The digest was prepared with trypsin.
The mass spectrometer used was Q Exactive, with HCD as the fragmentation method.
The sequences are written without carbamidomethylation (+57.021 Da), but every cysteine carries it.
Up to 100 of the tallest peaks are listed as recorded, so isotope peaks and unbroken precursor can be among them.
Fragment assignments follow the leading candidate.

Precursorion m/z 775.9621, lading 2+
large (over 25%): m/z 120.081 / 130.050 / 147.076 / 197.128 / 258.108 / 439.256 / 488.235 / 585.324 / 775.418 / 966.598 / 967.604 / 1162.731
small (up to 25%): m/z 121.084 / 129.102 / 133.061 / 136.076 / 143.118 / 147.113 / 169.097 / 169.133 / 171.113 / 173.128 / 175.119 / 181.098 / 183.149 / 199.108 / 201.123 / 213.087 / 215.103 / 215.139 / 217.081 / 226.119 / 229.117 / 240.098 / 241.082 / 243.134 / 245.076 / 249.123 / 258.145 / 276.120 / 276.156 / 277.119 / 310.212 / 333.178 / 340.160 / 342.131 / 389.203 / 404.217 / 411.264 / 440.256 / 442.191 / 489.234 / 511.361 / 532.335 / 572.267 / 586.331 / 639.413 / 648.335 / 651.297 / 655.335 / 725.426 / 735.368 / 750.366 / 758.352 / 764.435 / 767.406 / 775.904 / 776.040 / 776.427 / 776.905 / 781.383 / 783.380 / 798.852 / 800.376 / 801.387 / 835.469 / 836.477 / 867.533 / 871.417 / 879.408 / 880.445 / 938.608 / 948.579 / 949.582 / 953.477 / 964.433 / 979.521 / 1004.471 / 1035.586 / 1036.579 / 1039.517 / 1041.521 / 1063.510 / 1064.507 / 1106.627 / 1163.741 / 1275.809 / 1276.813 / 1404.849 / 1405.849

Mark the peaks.
147.08  y1 +Q
276.12  y2 +E
389.20  y3 +L
585.32  y5 +PV
511.36  b5
639.41  b6 +Q
867.53  b8 +DL
966.60  b9 +V
532.34  b10(2+) +P
1162.73  b11 +V
1275.81  b12 +L
1404.85  b13 +E
130.05  y1-NH3
258.11  y2-H2O
948.58  b9-H2O
938.61  a9
310.21  internal LVP
439.26  internal PVLE
440.26  internal PVLE 13C
586.33  y5 13C
949.58  b9-H2O 13C
967.60  b9 13C
1163.74  b11 13C
1276.81  b12 13C
1405.85  b13 13C

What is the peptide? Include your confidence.
KIGLVQDLVPVLEQ - confident

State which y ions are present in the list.
y1, y2, y3 and y5.